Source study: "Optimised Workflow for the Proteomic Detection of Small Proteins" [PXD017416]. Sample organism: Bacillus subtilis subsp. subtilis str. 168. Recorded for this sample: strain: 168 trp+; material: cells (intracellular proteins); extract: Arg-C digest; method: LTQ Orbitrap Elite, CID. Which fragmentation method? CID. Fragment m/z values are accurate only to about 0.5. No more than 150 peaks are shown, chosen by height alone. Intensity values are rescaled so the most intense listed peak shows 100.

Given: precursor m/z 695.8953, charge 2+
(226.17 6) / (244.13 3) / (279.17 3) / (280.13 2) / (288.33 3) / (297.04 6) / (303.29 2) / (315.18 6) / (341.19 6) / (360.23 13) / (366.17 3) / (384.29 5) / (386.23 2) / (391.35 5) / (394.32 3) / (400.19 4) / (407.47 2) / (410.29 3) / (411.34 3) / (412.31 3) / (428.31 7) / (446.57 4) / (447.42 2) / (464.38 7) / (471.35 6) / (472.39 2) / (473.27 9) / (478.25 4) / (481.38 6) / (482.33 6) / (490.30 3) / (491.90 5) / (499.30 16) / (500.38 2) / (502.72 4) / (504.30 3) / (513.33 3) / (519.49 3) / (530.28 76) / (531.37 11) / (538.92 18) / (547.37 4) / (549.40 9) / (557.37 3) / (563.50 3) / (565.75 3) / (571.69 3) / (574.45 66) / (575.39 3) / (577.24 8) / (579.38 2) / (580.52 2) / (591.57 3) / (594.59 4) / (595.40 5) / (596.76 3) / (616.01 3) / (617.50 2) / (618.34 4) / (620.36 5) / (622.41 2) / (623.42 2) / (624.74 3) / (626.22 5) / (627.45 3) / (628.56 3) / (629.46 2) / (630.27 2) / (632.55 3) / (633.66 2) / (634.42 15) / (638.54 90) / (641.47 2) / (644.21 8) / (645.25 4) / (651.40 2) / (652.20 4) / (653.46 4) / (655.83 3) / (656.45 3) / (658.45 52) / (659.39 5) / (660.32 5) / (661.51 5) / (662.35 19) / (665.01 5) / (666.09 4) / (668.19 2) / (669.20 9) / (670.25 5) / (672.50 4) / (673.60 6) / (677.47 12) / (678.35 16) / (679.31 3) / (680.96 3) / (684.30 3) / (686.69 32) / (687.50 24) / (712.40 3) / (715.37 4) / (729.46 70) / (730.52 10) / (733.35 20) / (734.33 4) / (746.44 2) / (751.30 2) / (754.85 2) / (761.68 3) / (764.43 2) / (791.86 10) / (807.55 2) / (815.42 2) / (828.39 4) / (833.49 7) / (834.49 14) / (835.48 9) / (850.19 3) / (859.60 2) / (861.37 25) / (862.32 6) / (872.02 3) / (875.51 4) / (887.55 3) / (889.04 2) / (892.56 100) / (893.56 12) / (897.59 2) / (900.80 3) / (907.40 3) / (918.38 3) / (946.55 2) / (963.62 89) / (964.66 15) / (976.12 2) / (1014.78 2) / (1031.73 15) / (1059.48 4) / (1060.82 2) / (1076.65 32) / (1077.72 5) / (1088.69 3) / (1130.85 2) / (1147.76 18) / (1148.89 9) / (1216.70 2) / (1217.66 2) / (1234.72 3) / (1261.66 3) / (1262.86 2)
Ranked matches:
1. DKALAYAKGIGGAR - 99%
Modified residues: none | Chemical formula: C61H103N19O18 | Intensity explained: 68% | Cleavages seen: 12 of 13 | Protein's organism: Bacillus subtilis | Observed mass: 1389.776 Da | Order not shown by the fragments: G12-A13
Annotated peaks: 892.56: y9 | 638.54: y13++ | 963.62: y10 | 530.28: y6 | 729.46: y8 | 574.45: y12++ | 658.45: y7 | 686.69: precursor-H2O++ | 1076.65: y11 | 861.37: b8 | 733.35: b7 | 662.35: b6 | 1147.76: y12 | 538.92: y11++ | 499.30: b5 | 1031.73: b10 | 964.66: y10 M+1 | 634.42: a6 | 360.23: y4 | 893.56: y9 M+1 | 531.37: y6 M+1 | 730.52: y8 M+1 | 1148.89: y12 M+1 | 473.27: y5 | 428.31: b4 | 315.18: b3 | 862.32: b8 M+1 | 481.38: b5-H2O | 226.17: b2-H2O | 471.35: a5 | 659.39: y7 M+1 | 1077.72: y11 M+1 | 734.33: b7 M+1 | 715.37: b7-H2O | 875.51: y9-NH3 | 410.29: b4-H2O | 712.40: y8-NH3 | 1088.69: b11 | 513.33: y6-NH3 | 244.13: b2 | 500.38: b5 M+1 | 1216.70: b13 | 946.55: y10-NH3 | 303.29: y3 | 1217.66: b13 M+1